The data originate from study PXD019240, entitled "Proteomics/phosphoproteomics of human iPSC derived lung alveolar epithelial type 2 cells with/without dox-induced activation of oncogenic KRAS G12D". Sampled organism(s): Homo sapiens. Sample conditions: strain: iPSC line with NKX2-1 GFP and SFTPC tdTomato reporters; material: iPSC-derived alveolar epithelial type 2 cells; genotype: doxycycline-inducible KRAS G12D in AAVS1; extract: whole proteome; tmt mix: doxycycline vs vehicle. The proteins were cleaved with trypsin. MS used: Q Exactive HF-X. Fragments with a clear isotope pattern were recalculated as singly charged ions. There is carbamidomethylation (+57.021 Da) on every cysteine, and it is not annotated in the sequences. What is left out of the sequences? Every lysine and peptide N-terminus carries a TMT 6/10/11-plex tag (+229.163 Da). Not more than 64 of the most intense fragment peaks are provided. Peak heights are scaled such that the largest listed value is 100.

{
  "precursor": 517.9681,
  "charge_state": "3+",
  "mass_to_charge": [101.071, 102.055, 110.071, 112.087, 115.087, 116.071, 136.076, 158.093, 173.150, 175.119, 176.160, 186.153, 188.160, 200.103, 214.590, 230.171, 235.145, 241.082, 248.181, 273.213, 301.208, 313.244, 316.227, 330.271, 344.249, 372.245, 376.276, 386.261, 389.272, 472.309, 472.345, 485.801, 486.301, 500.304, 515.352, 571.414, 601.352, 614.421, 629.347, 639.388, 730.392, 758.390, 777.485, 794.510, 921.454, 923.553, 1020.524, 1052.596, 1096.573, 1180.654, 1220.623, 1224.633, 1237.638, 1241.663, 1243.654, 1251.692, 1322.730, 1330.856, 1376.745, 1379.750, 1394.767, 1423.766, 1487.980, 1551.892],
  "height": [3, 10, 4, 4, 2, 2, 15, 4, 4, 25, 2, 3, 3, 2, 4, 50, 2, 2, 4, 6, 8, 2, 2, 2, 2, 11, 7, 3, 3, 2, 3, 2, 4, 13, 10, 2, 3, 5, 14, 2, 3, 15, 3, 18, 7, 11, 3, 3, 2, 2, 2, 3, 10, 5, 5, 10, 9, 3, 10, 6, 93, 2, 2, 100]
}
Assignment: AAQEEYVKR [0.99]
Mods: only the fixed ones; Molecular formula: C63[13C]8H116N16[15N]2O20; Theoretical neutral mass: 1550.8822 Da; Mass error: +0.2 ppm; Matched intensity: 63%; Backbone bonds with an ion: 8 of 8; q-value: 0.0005; Species: Homo sapiens; Precursor neutral mass: 1550.882 Da; Order taken from the database: none
Fragment annotation:
ion	m/z
p	1551.892
cleaved tag	230.171
y1	175.119
y4	794.510
b5	758.390
imm. Y	136.076
b4	629.347
b3	500.304
b2	372.245
y5	923.553
imm. E	102.055
y2-NH3	515.352
y8	1251.692
b1	301.208
b6	921.454
a1	273.213
y3-NH3	614.421
imm. R-NH3	112.087
y1-NH3	158.093
a4	601.352
a5	730.392
imm. Q	101.071
y4-NH3	777.485
y6	1052.596
b7	1020.524
y7	1180.654
a2	344.249
a3	472.309
y3++	316.227